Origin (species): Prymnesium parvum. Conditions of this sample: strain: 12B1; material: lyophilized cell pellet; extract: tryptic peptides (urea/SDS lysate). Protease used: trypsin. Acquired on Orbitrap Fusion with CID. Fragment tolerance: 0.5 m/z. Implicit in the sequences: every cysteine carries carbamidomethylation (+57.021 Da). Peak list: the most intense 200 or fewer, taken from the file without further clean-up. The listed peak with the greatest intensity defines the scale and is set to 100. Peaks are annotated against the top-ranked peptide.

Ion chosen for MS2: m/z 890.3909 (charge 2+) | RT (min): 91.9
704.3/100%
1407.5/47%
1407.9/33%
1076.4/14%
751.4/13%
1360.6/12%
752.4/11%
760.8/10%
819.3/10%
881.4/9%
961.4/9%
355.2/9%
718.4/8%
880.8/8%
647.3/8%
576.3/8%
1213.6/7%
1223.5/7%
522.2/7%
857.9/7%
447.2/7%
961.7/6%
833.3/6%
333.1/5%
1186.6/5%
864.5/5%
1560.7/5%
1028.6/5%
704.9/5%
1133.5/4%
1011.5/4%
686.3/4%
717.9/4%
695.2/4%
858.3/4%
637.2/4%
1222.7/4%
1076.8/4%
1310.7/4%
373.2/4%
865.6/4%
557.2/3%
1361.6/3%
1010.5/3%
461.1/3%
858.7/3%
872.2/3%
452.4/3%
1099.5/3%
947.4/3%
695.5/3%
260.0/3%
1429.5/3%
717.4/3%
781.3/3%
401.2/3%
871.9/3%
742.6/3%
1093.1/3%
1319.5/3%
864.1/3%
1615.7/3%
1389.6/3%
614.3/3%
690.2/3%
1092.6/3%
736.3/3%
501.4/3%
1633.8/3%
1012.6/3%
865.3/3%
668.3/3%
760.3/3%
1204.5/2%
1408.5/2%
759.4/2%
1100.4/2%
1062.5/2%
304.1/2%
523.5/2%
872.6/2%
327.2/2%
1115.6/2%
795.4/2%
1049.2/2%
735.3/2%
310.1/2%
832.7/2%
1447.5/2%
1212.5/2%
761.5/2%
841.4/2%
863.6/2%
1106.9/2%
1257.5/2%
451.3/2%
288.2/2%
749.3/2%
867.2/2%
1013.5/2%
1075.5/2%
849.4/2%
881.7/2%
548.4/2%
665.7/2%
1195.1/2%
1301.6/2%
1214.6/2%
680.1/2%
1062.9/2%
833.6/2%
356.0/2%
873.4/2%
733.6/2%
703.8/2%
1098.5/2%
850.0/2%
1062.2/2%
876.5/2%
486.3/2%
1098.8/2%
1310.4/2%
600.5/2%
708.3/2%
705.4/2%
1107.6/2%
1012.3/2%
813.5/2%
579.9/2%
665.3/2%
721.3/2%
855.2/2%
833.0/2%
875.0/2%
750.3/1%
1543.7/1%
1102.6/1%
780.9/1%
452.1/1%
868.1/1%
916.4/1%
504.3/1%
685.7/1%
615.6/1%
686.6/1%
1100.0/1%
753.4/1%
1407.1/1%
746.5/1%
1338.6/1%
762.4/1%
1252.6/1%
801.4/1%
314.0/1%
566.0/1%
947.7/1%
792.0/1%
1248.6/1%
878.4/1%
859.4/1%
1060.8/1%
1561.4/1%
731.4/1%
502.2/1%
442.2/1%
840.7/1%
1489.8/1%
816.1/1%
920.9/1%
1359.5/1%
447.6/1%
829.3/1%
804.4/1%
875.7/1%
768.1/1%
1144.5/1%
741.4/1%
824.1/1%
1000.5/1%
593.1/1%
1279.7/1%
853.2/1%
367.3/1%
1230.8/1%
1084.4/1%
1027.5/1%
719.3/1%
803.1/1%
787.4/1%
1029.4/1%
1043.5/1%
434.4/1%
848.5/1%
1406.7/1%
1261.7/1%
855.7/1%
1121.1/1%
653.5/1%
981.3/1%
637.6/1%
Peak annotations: 704.3 = b7, 1407.5 = y13, 1076.4 = y10, 760.8 = y14++, 819.3 = b8, 881.4 = parent-H2O++, 961.4 = y9, 355.2 = b4-H2O, 718.4 = y6, 647.3 = y5, 576.3 = y4, 1223.5 = y11, 833.3 = y7, 333.1 = y2, 1186.6 = b13-H2O, 1133.5 = b12, 686.3 = b7-H2O, 858.3 = b9-H2O, 373.2 = b4, 557.2 = b6, 947.4 = b10, 260.0 = b3, 1429.5 = b15-H2O, 1319.5 = b14, 1615.7 = b16-H2O, 1389.6 = y13-H2O, 1633.8 = b16, 1204.5 = b13, 1062.5 = b11, 1447.5 = b15, 719.3 = y6 isotope
Match: DGSLPSFDGADAADQWK
Posterior probability: 99%
PTMs: none; Elemental formula: C77H110N20O29; Calculated monoisotopic mass: 1778.7748 Da; Mass error: -4.2 ppm; Organism: Prymnesium parvum; Order not fixed by the main ion series: D1-S3, P5-S6, G9-A10